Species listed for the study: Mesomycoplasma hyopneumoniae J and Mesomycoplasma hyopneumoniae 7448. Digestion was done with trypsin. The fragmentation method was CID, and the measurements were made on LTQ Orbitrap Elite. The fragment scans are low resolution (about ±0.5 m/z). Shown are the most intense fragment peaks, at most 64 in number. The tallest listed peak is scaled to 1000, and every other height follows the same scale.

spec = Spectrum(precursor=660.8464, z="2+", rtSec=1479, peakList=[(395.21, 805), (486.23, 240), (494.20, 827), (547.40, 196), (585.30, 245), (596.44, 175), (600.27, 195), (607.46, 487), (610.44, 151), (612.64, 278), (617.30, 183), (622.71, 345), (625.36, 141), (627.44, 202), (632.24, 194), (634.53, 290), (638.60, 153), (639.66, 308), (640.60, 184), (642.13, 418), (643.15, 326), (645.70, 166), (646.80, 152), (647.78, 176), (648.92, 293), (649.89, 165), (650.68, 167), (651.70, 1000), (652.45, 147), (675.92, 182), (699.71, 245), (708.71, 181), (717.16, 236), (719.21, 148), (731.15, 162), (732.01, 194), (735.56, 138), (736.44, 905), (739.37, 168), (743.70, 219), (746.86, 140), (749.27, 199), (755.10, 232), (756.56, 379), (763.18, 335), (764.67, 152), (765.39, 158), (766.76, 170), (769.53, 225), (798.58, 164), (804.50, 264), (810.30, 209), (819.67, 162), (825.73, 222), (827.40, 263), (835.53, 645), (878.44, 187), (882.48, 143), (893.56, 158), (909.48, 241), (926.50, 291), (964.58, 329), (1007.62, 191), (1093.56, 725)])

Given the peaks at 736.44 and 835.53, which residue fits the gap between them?
For a gap of 99.09, the match is valine (V), with residue mass 99.07.

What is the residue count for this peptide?
Residue count: 11.

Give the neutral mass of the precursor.
Applying (m/z − 1.00728) × 2 yields 1319.678 Da.

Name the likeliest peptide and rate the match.
LNEEVEIVGYR
Match confidence: 99%

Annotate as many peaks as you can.
y3 395.21
y4 494.20
y5 607.46
y6 736.44
y7 835.53
y8 964.58
y9 1093.56
y9^2 547.40
b4 486.23
b5 585.30
b7 827.40
b8 926.50
b8-NH3 909.48
precursor-H2O^2 651.70

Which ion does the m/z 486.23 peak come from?
At m/z 486.23 the ion is b4, which denotes the first 4 residues (LNEE), charge 1+.